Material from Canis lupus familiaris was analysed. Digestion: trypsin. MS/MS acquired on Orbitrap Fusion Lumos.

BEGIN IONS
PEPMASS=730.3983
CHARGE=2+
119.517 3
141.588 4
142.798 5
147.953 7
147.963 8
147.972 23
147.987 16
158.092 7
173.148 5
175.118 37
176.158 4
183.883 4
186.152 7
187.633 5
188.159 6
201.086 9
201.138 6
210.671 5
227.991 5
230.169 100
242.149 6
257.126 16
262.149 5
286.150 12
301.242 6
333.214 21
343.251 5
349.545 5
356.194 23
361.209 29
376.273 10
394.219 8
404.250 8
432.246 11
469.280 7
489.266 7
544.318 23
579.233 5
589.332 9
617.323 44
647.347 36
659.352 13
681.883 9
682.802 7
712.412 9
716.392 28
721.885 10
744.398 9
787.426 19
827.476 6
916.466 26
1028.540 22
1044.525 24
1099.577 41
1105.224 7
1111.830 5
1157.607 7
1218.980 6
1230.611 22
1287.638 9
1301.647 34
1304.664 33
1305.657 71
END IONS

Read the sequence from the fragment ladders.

The neutral mass calculated from the precursor m/z 730.3983 and charge 2+ is 1458.782 Da.

y series from the C-terminal end, starting value H2O + H+ (19.018):
y1 175.118: +156.100 = R
y? 544.318: +369.200 = residues left unassigned
y? 744.398: +200.080 = a gap consistent with A + E, or C + P
y? 1028.540: +284.142 = a gap consistent with F + H, or Q + R
y? 1099.577: +71.037 = A
What remains between the final y ion and the whole peptide (MH+)? 360.21 = M with the terminal +229.16

Beginning at a proton (1.007), read the b ions from the N-terminus:
b1 361.209: +360.202 = M with the terminal +229.16
b2 432.246: +71.037 = A
b3 489.266: +57.020 = G
b4 617.323: +128.057 = Q
b5 716.392: +99.069 = V
b6 787.426: +71.034 = A
b7 916.466: +129.040 = E
b8 1044.525: +128.059 = Q
b9 1157.607: +113.082 = L/I
Beyond the last b ion, up to the whole peptide (MH+, less water): 284.17 = a gap consistent with Q + R

Between the cleavages of b 1157.607 and y 175.118, by the precursor mass: 128.07 = Q

The matched peptide reads [TMT6plex]-MAGQVAEQLQR and has a calculated mass of 1458.782 Da. Telling L from I takes more than these masses.

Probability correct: 99%
Peak annotations: y1 +R 175.118 | y4 +QLQ 544.318 | y6 +AE 744.398 | y9 +GQV 1028.540 | y10 +A 1099.577 | b1 +[TMT6plex]-M 361.209 | b2 +A 432.246 | b3 +G 489.266 | b4 +Q 617.323 | b5 +V 716.392 | b6 +A 787.426 | b7 +E 916.466 | b8 +Q 1044.525 | b9 +L 1157.607 | y1-NH3 158.092 | y2-NH3 286.150 | a1 333.214 | a2 404.250 | a4 589.332 | prec-NH3++ 721.885 | tag ion 230.169